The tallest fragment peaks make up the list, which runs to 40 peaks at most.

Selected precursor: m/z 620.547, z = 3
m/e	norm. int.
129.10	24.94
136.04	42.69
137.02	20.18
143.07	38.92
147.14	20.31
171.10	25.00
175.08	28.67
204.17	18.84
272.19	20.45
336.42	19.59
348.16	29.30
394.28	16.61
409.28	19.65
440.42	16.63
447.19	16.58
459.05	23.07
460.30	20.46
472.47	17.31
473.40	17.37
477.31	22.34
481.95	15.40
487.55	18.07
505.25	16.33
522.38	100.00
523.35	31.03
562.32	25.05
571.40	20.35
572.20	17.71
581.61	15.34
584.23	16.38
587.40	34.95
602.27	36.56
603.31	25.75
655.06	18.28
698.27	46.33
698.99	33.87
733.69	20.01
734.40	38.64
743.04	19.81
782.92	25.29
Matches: no confident match

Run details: The sample under study is from Mus musculus. Run on Orbitrap Fusion Lumos. MS2 resolution: low (0.5 m/z tolerance).